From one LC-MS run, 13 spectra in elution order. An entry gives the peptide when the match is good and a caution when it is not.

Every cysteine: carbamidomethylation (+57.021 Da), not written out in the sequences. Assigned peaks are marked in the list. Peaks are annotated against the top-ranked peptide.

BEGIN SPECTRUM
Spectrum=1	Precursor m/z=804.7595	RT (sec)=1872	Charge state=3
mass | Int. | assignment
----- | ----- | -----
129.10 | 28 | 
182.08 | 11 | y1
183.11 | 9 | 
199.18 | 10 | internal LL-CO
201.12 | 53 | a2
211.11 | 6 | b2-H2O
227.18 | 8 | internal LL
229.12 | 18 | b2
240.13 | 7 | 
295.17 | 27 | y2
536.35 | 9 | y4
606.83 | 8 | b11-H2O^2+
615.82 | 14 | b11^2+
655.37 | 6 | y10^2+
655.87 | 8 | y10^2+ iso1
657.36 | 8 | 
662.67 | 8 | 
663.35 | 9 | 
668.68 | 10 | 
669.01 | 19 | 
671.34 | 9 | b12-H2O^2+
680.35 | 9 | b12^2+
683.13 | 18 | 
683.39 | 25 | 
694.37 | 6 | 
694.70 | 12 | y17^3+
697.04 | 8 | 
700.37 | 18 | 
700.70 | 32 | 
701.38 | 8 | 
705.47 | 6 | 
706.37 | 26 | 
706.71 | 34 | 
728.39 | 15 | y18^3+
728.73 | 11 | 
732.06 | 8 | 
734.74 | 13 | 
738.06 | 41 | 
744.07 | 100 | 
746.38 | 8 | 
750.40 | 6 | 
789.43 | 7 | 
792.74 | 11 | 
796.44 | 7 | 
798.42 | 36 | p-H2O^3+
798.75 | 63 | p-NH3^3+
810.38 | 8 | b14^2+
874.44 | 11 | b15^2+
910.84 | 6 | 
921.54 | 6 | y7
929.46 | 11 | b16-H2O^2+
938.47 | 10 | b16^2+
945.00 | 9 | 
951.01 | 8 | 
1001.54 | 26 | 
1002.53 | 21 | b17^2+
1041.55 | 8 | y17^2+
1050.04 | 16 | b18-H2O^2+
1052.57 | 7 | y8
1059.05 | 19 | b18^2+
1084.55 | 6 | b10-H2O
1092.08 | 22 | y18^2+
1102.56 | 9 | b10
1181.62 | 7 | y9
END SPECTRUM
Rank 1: EVTGSQRSKEKEMEKQKLLY picked at isotope +1
Confidence: confident
Bonds covered: 12 of 19 | Taxon: Homo sapiens | Residues whose order the peaks leave open: E1-V2, G4-E10

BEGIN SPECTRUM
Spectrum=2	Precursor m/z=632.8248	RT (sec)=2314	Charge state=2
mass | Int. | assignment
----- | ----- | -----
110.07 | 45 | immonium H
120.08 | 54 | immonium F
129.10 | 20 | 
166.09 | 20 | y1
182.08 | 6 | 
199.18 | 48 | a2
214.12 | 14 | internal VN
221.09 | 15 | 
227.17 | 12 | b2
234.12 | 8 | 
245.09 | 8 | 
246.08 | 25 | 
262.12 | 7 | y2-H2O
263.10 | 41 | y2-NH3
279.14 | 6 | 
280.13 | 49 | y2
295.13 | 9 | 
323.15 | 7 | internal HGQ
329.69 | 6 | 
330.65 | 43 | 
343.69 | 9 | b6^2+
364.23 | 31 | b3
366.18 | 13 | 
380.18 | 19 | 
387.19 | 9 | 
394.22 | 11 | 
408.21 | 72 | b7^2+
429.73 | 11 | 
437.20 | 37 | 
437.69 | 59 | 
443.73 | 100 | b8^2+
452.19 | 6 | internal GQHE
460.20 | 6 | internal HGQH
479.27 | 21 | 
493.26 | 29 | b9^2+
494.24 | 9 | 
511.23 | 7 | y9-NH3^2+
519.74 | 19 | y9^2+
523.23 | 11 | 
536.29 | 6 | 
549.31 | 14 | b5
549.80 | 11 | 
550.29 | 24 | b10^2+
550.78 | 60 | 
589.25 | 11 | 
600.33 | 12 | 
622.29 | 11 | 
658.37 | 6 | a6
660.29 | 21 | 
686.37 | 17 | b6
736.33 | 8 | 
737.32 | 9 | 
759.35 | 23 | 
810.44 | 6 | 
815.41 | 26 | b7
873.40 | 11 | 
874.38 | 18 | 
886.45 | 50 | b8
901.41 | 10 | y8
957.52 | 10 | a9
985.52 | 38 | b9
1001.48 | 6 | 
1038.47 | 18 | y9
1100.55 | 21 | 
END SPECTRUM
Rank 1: IIHGQHEAVNF
Confidence: confident
Bonds covered: 8 of 10 | Taxon: Homo sapiens | Residues whose order the peaks leave open: G4-Q5

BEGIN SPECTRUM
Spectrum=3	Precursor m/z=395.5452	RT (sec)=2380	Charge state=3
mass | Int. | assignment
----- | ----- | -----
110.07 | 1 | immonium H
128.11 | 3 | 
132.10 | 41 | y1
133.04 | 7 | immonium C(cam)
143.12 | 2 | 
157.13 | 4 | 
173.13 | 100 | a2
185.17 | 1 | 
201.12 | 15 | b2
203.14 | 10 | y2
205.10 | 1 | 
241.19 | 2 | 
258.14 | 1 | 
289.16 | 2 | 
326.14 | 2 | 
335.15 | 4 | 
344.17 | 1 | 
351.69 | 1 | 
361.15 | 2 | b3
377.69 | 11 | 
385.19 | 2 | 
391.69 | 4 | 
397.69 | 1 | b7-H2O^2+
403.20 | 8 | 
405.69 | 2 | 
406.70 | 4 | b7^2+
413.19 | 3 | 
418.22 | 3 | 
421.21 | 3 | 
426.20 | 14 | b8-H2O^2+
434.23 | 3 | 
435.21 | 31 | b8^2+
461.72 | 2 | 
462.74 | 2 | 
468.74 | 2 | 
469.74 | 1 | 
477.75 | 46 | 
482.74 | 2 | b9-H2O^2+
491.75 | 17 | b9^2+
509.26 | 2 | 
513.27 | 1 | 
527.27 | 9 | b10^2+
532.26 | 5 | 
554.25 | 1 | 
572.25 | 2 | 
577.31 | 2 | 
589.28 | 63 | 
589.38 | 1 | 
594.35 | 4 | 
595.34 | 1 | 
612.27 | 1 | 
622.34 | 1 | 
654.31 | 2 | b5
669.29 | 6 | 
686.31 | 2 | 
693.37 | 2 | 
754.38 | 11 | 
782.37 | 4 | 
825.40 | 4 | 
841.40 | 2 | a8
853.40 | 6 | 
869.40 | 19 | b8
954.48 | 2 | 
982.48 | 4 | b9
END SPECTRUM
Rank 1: SICHRGTGIAL
Confidence: confident
Bonds covered: 7 of 10 | Taxon: Homo sapiens | Residues whose order the peaks leave open: S1-I2, H4-R5, G6-T7

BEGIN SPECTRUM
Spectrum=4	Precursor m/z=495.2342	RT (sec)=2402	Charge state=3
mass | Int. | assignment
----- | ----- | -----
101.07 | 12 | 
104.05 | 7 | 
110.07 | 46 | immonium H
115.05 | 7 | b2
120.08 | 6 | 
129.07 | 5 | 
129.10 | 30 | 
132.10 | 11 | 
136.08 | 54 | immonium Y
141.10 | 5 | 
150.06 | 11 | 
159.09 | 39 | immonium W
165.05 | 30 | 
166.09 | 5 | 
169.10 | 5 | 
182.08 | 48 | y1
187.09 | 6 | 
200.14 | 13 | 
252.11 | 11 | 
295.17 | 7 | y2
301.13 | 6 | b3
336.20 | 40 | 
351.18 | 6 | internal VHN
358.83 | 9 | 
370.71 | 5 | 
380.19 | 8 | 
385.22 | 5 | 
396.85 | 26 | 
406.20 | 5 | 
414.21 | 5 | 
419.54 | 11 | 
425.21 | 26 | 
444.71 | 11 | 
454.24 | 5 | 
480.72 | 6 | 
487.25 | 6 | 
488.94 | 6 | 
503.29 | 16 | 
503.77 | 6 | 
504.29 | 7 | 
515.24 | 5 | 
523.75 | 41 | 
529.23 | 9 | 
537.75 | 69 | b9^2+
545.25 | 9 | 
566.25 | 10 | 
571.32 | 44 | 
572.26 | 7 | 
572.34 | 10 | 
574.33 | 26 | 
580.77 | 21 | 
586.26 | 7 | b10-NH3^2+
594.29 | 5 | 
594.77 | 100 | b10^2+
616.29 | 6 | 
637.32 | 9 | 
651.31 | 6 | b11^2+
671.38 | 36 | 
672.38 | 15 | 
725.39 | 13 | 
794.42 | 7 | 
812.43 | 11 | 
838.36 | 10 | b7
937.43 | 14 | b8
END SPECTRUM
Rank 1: GGWEHRDVHNIY picked at isotope +1
Confidence: confident
Bonds covered: 7 of 11 | Taxon: Homo sapiens | Residues whose order the peaks leave open: E4-D7

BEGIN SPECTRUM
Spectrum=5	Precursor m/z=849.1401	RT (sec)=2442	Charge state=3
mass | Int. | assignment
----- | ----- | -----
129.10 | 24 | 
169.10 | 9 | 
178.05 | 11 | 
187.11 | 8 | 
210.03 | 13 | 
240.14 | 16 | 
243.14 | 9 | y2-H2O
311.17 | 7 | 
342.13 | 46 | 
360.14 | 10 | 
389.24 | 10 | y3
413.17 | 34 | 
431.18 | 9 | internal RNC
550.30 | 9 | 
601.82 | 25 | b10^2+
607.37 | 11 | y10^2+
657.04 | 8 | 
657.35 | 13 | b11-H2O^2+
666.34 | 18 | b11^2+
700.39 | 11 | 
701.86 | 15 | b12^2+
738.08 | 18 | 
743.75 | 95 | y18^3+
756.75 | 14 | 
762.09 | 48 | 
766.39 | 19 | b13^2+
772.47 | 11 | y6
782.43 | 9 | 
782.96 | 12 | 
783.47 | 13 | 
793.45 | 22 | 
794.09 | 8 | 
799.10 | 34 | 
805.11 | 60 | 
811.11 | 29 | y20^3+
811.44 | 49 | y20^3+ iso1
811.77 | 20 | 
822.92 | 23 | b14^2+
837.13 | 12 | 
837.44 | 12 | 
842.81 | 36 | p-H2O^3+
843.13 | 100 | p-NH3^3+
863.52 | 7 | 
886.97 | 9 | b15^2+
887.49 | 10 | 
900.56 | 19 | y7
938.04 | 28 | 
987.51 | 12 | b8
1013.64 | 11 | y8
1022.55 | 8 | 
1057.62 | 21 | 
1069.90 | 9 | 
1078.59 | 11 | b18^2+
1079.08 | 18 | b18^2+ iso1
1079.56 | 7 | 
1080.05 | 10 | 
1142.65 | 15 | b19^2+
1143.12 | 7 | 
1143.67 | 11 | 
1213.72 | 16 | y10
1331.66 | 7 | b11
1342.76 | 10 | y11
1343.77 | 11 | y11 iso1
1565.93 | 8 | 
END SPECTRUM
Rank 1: ISDIRNCKSKEAEIKRINKEL picked at isotope +1
Confidence: fairly confident
Bonds covered: 11 of 20 | Residues whose order the peaks leave open: S2-D3, I4-K8, S9-K10, R16-N18, E20-L21

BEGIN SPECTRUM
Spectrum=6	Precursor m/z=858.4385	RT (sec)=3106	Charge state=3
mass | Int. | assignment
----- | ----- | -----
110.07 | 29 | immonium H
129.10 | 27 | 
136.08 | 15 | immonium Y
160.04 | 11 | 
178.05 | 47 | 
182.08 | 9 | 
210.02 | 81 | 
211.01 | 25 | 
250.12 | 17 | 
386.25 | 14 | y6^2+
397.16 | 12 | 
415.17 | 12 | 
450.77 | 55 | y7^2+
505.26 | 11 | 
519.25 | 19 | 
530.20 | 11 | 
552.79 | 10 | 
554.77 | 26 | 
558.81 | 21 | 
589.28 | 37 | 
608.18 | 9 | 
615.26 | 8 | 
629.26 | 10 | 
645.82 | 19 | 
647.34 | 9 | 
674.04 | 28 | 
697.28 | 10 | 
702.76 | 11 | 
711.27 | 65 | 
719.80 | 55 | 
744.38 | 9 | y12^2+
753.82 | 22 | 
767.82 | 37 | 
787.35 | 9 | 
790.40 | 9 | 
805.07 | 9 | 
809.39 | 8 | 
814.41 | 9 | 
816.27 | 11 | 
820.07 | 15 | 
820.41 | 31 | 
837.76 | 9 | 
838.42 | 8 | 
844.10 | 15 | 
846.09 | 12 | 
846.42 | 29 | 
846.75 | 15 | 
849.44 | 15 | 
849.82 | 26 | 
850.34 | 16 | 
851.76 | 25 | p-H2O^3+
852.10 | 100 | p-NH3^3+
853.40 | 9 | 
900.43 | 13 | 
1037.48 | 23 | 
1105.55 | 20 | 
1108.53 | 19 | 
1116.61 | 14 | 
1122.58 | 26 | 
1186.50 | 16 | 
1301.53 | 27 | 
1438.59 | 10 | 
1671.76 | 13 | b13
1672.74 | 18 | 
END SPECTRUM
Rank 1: QRQLHEYETELEDERKQRAL picked at isotope +2
Confidence: tentative

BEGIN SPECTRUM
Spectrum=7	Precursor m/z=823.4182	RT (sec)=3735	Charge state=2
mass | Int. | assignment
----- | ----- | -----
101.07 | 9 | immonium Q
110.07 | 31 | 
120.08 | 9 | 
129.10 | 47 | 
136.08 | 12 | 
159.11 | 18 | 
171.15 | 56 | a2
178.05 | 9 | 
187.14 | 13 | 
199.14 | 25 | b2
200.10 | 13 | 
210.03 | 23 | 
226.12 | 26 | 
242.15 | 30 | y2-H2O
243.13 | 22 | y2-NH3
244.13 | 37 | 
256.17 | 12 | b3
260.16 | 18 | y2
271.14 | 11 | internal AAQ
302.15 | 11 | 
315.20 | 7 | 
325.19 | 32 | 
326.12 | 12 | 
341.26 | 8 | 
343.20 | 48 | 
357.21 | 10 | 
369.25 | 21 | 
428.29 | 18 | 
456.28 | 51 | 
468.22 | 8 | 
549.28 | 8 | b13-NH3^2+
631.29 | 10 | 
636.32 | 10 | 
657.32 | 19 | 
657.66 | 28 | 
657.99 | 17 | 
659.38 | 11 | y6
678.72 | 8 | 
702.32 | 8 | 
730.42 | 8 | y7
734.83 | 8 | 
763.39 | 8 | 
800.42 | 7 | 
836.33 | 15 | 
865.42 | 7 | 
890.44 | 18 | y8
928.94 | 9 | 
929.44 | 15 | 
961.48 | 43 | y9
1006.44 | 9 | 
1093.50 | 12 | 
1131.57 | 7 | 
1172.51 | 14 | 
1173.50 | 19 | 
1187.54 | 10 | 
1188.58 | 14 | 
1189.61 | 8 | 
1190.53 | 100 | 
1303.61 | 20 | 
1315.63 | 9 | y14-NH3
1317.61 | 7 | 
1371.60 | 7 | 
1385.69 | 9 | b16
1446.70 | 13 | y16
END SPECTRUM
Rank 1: VVGGGSGGLACAKEAAQL picked at isotope +1
Confidence: fairly confident
Bonds covered: 7 of 17 | Taxon: Homo sapiens | Residues whose order the peaks leave open: G4-L9, K13-A16, Q17-L18

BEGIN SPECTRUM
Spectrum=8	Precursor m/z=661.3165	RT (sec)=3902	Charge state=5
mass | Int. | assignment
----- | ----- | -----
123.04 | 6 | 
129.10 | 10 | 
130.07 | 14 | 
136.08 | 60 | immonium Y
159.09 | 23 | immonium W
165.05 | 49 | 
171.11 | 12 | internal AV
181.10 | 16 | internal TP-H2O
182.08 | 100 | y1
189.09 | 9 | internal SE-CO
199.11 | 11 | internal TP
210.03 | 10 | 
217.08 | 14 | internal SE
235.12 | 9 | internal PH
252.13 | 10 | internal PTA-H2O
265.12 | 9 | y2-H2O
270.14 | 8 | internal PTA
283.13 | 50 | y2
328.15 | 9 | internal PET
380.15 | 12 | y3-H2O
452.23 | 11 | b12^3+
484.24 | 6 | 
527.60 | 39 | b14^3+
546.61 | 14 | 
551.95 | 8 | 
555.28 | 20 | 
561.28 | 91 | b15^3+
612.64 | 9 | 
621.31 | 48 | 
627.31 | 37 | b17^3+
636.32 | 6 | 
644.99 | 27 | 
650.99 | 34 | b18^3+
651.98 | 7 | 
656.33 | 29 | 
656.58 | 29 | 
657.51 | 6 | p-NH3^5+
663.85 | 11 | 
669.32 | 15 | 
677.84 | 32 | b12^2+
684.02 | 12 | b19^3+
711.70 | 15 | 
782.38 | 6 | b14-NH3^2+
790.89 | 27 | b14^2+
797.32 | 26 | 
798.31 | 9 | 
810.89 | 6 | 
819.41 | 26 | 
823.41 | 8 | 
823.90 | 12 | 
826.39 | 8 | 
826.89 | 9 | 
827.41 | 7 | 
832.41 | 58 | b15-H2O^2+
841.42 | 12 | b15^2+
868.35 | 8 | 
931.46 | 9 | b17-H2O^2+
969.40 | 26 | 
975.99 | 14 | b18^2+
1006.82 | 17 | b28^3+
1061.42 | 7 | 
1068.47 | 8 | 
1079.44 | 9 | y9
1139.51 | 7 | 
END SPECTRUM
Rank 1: RERDSERAPASVPETPTAVTAPHSSSWDTY picked at isotope +2
Confidence: fairly confident
Bonds covered: 9 of 29 | Taxon: Homo sapiens | Residues whose order the peaks leave open: R1-V12, P13-E14, P16-T17, T20-A21, P22-D28

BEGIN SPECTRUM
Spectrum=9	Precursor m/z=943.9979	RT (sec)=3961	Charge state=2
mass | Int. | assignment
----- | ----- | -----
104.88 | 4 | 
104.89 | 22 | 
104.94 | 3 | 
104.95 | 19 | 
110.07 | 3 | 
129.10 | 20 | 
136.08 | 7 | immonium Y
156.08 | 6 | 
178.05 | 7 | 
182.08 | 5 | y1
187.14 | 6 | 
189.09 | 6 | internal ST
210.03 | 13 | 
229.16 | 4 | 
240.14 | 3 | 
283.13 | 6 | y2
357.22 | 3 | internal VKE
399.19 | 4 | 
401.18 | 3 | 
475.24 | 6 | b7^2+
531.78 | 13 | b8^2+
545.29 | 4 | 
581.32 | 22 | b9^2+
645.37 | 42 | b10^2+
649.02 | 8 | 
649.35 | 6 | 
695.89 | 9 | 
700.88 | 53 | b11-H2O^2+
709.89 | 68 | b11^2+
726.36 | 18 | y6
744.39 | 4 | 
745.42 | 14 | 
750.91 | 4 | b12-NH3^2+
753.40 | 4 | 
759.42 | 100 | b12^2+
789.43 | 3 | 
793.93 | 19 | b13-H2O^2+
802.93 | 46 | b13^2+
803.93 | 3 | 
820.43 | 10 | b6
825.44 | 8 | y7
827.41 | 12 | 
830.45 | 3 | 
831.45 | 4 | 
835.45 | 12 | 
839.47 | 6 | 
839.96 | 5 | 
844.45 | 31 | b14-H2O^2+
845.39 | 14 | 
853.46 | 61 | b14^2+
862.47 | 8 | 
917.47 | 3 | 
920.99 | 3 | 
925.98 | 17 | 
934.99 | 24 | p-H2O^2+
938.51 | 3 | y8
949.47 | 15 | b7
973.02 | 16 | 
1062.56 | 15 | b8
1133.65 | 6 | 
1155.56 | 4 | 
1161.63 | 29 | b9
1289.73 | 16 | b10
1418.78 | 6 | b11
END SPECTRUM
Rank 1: SQKR(+28.03)YEEIVKEVSTY
Confidence: leaning
Runners-up: SQK(+28.03)RYEEIVKEVSTY, doubtful

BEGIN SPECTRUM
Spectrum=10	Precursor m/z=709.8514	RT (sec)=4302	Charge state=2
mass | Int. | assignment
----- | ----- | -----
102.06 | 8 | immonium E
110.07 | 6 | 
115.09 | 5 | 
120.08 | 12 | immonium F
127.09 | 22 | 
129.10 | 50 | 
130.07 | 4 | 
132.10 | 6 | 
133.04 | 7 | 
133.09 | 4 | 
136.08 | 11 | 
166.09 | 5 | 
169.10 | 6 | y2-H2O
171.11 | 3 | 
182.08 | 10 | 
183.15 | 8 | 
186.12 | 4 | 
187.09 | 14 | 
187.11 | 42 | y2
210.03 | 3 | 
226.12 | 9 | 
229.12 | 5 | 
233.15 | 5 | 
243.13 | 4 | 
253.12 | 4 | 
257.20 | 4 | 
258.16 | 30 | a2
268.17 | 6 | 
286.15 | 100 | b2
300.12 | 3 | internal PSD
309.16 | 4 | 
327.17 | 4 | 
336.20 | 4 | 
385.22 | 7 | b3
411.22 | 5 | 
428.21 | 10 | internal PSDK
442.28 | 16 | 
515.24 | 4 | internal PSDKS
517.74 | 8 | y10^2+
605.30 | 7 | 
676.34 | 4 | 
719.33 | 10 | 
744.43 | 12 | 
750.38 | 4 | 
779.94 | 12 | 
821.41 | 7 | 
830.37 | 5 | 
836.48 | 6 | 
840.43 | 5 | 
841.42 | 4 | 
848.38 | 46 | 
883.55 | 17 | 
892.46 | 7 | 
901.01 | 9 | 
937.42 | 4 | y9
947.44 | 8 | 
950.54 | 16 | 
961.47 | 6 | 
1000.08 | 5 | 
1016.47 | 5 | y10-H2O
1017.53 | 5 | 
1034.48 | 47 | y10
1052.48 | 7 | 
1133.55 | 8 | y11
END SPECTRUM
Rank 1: VWVPSDKSGFEPA
Confidence: fairly confident
Bonds covered: 4 of 12 | Taxon: Homo sapiens | Residues whose order the peaks leave open: V1-W2, S5-E11, P12-A13

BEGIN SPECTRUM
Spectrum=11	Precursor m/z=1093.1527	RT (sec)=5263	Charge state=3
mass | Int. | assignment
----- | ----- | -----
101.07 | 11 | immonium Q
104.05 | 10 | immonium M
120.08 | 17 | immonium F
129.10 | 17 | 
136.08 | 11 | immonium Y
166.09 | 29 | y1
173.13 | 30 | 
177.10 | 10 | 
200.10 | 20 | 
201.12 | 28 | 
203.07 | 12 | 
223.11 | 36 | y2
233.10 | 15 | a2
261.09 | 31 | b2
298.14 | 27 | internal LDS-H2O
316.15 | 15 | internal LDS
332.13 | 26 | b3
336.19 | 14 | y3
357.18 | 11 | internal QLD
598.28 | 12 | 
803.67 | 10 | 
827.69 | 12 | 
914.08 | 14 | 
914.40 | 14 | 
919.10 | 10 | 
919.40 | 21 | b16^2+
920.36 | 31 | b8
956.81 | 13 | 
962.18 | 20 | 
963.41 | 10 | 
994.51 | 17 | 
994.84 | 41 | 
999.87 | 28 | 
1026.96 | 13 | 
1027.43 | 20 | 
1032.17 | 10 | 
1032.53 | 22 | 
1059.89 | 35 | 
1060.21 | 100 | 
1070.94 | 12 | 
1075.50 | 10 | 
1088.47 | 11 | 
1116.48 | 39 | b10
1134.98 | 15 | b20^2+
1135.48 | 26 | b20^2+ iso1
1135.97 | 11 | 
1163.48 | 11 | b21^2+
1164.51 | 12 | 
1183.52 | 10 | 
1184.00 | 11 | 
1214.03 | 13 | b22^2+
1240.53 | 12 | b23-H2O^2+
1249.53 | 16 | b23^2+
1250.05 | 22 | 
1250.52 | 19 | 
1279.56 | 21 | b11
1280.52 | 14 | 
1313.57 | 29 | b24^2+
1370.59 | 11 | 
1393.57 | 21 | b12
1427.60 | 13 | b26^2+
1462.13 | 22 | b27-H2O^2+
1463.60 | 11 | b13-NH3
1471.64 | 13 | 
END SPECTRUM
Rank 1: MEAMDGREPVYNSNKDSQSEGTAQLDSIGF picked at isotope +1
Confidence: confident
Bonds covered: 16 of 29 | Taxon: Homo sapiens | Residues whose order the peaks leave open: M1-E2, M4-E8, P9-V10, S13-D16, S17-E20, L25-D26

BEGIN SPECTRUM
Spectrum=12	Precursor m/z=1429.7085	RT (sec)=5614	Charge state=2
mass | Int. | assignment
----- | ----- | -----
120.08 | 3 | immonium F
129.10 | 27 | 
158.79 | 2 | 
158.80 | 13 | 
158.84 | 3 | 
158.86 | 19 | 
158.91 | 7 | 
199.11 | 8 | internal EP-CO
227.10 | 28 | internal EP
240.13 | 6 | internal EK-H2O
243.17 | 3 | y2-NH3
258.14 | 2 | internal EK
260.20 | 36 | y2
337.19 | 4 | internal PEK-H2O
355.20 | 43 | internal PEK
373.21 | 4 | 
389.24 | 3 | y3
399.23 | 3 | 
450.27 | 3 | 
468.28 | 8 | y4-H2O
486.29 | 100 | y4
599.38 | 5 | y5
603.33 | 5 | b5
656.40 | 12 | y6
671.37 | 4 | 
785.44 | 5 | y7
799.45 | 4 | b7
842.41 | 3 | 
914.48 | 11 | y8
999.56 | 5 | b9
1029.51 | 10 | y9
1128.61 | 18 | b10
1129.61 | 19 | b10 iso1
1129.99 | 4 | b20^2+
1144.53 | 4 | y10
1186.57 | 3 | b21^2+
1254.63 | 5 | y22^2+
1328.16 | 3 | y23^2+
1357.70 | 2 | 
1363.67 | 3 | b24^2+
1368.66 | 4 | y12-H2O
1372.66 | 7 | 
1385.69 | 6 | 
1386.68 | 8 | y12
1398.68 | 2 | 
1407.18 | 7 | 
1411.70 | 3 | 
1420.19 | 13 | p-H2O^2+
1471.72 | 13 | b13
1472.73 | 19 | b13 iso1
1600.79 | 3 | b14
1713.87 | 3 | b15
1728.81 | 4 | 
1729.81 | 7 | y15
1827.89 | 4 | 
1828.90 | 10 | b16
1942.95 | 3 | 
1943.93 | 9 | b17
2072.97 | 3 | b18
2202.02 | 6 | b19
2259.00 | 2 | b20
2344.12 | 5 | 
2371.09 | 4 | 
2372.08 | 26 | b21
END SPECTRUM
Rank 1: TTFPRPVTVEPMDQ(+0.98)LDDEEGLPEKL picked at isotope +1
Confidence: fairly confident
Bonds covered: 18 of 24 | Taxon: Homo sapiens | Residues whose order the peaks leave open: P4-R5, P6-V7, T8-V9, P11-D13

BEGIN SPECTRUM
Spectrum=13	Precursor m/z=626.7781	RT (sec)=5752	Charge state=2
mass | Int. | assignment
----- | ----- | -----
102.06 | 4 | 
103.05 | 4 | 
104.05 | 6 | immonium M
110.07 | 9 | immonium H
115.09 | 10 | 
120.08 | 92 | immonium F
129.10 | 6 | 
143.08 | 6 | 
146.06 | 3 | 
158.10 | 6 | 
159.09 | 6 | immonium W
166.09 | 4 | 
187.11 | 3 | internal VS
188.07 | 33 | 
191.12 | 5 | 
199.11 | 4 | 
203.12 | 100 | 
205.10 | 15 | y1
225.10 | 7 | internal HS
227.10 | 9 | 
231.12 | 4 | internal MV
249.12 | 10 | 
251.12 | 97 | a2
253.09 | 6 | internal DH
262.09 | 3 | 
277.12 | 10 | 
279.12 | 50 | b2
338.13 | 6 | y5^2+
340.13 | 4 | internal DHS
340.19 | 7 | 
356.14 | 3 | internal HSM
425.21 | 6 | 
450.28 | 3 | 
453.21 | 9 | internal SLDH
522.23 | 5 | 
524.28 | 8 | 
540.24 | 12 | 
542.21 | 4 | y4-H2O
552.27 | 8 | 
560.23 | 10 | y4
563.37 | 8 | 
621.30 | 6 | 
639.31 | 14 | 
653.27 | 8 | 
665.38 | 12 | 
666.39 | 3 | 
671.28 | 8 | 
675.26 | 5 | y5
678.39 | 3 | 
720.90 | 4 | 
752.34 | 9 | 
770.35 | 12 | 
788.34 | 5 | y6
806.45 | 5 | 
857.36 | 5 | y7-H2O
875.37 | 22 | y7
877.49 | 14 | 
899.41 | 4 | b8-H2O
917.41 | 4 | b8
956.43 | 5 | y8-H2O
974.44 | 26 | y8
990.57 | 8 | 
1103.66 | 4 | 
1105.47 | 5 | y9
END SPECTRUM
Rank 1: FMVSLDHSMW
Confidence: confident
Bonds covered: 8 of 9 | Taxon: Homo sapiens | Residues whose order the peaks leave open: H7-S8

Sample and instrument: The sample material stems from Homo sapiens. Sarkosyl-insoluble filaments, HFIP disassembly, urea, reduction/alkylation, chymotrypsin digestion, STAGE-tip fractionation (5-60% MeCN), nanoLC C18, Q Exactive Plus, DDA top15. The sample: material: prefrontal cortex, sarkosyl-insoluble filament extract; clinical group: FTLD-TDP type C; extract: sarkosyl-insoluble, chymotrypsin digest; fraction: 3. Digestion: chymotrypsin. Fragmentation was carried out by HCD, with Q Exactive Plus as the instrument.